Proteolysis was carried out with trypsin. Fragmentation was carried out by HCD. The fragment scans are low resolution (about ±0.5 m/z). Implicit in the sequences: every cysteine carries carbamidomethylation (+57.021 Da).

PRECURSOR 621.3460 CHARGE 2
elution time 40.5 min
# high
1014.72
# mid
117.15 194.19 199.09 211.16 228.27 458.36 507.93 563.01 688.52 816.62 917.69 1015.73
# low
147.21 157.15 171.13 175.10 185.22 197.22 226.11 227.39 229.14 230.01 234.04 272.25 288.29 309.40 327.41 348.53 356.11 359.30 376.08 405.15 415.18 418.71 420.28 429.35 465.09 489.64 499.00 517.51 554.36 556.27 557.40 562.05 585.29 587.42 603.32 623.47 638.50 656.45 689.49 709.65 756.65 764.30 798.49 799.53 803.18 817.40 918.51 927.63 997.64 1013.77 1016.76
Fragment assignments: y9 1014.72; y9++ 507.93; b2 228.27; y9 isotope 1015.73; b2-NH3 211.16; y6 688.52; y7 816.62; y8 917.69; y4 458.36; y7-H2O 798.49; y5 587.42; y1 175.10; y8 isotope 918.51; y9-NH3 997.64; y6 isotope 689.49; b5 554.36; y2 288.29; y1-H2O 157.15; b6-NH3 638.50; y3 359.30
Likeliest peptide: VQPTQTEVALR
Assignment confidence: 99%
Next best: -
Modifications: none
Elemental formula: C53H92N16O18
Calculated mass: 1240.6776 Da
Intensity explained: 63%
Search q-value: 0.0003
Organism: Deinococcus radiodurans
Neutral mass: 1240.677 Da
Residues whose order the peaks leave open: V1-Q2